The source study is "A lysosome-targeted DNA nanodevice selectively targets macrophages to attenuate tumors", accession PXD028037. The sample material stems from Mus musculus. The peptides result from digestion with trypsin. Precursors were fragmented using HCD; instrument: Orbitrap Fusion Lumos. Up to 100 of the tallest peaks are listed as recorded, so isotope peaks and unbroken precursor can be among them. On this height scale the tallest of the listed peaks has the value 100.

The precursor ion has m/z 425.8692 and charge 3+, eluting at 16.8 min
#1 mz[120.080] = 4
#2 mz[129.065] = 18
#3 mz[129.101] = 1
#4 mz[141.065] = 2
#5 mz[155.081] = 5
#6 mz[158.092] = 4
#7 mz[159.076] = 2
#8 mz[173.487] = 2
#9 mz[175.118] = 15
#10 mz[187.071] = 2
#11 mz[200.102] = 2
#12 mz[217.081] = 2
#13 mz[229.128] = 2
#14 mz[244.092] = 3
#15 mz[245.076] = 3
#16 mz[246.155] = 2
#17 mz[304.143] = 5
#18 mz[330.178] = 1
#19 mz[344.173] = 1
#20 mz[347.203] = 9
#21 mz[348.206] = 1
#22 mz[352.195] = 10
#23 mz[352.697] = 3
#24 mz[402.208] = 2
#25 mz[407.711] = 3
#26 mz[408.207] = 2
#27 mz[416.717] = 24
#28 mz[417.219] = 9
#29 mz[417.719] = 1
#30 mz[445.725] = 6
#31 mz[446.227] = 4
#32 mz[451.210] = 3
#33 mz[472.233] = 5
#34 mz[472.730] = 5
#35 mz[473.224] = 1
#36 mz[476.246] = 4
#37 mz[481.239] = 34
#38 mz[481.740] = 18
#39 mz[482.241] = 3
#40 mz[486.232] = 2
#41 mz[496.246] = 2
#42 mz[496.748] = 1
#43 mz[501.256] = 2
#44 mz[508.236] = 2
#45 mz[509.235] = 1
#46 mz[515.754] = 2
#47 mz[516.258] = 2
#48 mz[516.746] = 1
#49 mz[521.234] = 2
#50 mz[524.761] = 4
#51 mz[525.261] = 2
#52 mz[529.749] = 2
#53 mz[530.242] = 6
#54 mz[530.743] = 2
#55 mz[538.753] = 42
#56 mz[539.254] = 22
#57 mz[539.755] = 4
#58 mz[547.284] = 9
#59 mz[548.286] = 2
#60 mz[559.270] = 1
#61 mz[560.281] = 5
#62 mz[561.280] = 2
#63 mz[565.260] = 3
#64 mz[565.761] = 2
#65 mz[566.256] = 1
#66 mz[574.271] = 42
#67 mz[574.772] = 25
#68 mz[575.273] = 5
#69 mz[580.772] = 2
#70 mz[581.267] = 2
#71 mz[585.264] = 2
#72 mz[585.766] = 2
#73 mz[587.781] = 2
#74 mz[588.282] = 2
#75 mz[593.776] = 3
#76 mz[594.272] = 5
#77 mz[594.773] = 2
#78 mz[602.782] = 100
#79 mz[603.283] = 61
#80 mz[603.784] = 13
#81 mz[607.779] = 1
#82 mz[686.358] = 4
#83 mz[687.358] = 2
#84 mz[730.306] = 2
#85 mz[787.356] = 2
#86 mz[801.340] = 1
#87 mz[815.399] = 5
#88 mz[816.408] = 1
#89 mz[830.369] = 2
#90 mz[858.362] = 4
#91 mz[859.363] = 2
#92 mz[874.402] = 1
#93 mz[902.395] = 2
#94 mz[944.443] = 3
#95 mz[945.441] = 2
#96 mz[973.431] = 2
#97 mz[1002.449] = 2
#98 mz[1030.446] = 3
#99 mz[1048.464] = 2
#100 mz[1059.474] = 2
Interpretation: AGADEERAETAR (prob. 99%)
Modifications: none; Molecular formula: C49H82N18O22; Theoretical neutral mass: 1274.5851 Da; Matched intensity: 84%; Bond coverage: 11 of 11; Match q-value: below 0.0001; Order taken from the database: none
Annotated peaks: 175.118 is y1+, 246.155 is y2+, 347.203 is y3+, 476.246 is y4+, 547.284 is y5+, 352.195 is y6++, 416.717 is y7++, 481.239 is y8++, 538.753 is y9++, 574.271 is y10++, 602.782 is y11++, 129.065 is b2+, 200.102 is b3+, 1030.446 is b10+, 158.092 is y1-NH3+, 229.128 is y2-NH3+, 330.178 is y3-NH3+, 686.358 is y6-NH3+, 815.399 is y7-NH3+, 407.711 is y7-H2O++, 408.207 is y7-NH3++, 944.443 is y8-NH3+, 472.233 is y8-H2O++, 1059.474 is y9-NH3+, 529.749 is y9-H2O++, 530.242 is y9-NH3++, 565.260 is y10-H2O++, 593.776 is y11-H2O++, 594.272 is y11-NH3++, 1002.449 is a10+, 159.076 is AD-CO internal, 187.071 is AD internal, 217.081 is DE-CO internal, 244.092 is GAD internal, 245.076 is DE internal, 486.232 is EERA internal, 348.206 is y3+ iso1, 352.697 is y6++ iso1, 417.219 is y7++ iso1, 417.719 is y7++ iso2, 481.740 is y8++ iso1, 482.241 is y8++ iso2, 530.743 is y9-NH3++ iso1, 539.254 is y9++ iso1, 539.755 is y9++ iso2, 548.286 is y5+ iso1, 565.761 is y10-H2O++ iso1, 574.772 is y10++ iso1, 575.273 is y10++ iso2, 594.773 is y11-NH3++ iso1, 603.283 is y11++ iso1, 603.784 is y11++ iso2, 687.358 is y6-NH3+ iso1, 816.408 is y7-NH3+ iso1, 945.441 is y8-NH3+ iso1